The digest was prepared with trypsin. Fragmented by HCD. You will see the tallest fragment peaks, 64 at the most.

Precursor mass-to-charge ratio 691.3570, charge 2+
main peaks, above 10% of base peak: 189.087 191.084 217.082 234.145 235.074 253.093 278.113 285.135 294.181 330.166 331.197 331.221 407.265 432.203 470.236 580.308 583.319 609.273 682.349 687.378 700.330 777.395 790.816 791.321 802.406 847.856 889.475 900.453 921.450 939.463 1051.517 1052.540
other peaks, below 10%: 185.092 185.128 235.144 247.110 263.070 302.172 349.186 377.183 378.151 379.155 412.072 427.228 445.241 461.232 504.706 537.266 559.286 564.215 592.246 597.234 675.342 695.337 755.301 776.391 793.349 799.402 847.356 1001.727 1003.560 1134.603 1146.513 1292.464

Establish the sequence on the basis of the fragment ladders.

The 2+ precursor at m/z 691.3570 corresponds to a neutral mass of 1380.699 Da.

The y series goes from the C-terminus, and its starting value is water plus a proton (19.018):
y2 234.145: +215.127 = a gap that fits K + S (order open)
y3 331.197: +97.052 = P
y4 445.241: +114.044 = N
y5 559.286: +114.045 = N
y6 687.378: +128.092 = K
y7 802.406: +115.028 = D
y8 939.463: +137.057 = H
y9 1052.540: +113.077 = L/I
From the final y ion to the whole peptide (MH+): 329.17 = a gap, left open

b-ion series, N-terminus onward, starting at 1.007 (a proton):
b2 217.082: +216.075 = a gap that fits C + L/I, or D + T, or E + S (order open)
b3 330.166: +113.084 = L/I
b5 580.308: +250.142 = a gap that fits H + L/I (order open)
b6 695.337: +115.029 = D
b ion 1051.517: +356.180 = a gap, left open
End of the b ladder to MH+ - H2O: 312.18 = a gap, left open

Sequence with mass gaps: <gap 216.075>LLHDKNNP<gap 215.127>. Any L could be I.

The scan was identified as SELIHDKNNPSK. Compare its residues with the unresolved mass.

SE weighs 216.075, for the gap of 216.075.
SK weighs 215.127, for the gap of 215.127.
Whole peptide: calculated 1380.700 Da, measured 1380.699.

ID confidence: 99%
Annotation:
234.145 → y2
331.197 → y3
445.241 → y4
559.286 → y5
687.378 → y6
802.406 → y7
939.463 → y8
470.236 → y8^2+
1052.540 → y9
583.319 → y10^2+
217.082 → b2
330.166 → b3
580.308 → b5
695.337 → b6
1051.517 → b9
427.228 → y4-H2O
921.450 → y8-H2O
461.232 → y8-H2O^2+
189.087 → a2
302.172 → a3
682.349 → precursor-H2O^2+
185.092 → int PS
253.093 → int HD